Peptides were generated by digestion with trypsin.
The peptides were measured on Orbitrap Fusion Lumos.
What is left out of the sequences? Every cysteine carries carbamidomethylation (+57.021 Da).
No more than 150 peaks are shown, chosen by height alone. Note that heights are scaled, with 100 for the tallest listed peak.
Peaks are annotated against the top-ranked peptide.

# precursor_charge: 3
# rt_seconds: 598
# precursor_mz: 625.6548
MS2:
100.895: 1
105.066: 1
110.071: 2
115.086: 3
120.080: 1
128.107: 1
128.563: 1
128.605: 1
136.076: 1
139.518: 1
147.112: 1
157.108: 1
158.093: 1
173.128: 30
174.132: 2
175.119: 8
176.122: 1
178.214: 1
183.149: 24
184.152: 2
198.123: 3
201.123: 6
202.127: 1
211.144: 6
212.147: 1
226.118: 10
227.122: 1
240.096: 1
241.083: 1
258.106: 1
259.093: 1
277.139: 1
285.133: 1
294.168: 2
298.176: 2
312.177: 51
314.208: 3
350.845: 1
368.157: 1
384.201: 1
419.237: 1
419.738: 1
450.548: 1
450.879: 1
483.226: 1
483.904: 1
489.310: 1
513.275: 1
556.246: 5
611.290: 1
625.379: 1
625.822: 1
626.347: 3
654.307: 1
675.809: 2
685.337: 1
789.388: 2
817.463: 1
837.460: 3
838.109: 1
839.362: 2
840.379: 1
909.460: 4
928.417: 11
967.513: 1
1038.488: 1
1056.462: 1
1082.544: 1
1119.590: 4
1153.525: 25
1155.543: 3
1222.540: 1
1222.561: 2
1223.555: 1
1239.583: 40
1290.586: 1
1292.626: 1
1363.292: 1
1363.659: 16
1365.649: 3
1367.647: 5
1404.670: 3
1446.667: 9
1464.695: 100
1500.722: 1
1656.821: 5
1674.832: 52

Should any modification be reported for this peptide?
No reportable modification.

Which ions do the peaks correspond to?
1464.70 [y12], 1674.83 [y14], 312.18 [y2], 1239.58 [y10], 173.13 [a2], 183.15 [internal-IP-CO], 226.12 [internal-PQ], 175.12 [y1], 211.14 [internal-IP], 201.12 [b2], 556.25 [y4], 1367.65 [y11], 1656.82 [y14-H2O], 198.12 [internal-PQ-CO], 174.13 [a2 isotope], 839.36 [y7], 1222.56 [y10-NH3], 184.15 [internal-IP-CO isotope], 110.07 [Imm-H], 675.81 [y11-NH3 2+], 789.39 [y13 2+], 298.18 [b3], 294.17 [y2-H2O], 227.12 [internal-PQ isotope], 611.29 [y10-H2O 2+], 202.13 [b2 isotope], 212.15 [internal-IP isotope], 157.11 [y1-H2O], 1223.56 [y10-NH3 isotope], 120.08 [Imm-F], 158.09 [y1-NH3], 176.12 [y1 isotope]

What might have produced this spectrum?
{"SIPIPQPFRPADEDHR": 0.99}